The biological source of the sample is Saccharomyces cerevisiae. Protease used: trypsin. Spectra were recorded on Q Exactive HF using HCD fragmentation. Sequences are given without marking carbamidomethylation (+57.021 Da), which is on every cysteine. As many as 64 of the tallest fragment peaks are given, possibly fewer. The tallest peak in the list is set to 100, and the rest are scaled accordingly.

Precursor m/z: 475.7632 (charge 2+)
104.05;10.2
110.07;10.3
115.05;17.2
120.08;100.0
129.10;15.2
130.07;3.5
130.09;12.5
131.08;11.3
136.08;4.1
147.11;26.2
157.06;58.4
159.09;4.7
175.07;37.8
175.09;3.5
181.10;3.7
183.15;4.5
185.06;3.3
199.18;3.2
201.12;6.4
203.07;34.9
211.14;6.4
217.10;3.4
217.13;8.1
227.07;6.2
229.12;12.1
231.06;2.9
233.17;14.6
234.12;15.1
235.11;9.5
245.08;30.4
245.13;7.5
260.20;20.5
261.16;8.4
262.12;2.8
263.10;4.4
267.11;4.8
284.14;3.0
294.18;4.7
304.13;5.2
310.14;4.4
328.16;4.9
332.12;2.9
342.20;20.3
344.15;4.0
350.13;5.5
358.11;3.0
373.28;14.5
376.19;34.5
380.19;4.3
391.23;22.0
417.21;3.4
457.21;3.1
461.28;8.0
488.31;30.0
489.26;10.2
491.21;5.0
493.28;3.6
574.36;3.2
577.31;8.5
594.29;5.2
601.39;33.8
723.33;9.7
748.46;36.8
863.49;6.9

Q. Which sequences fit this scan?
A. SDFLDLLK
Match confidence: very strong, 99%
Could also be: -

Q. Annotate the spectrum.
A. imm F = 120.08; y1-H2O = 129.10; y1-NH3 = 130.09; y1 = 147.11; a2 = 175.07; b2-H2O = 185.06; LD-CO internal = 201.12; b2 = 203.07; LD internal = 229.12; FL-CO internal = 233.17; DF-CO internal = 235.11; y2 = 260.20; FL internal = 261.16; DF internal = 263.10; b3-H2O = 332.12; LDL internal = 342.20; b3 = 350.13; y3 = 373.28; DFL internal = 376.19; y4 = 488.31; DFLD internal = 491.21; y5 = 601.39; y6 = 748.46; y7 = 863.49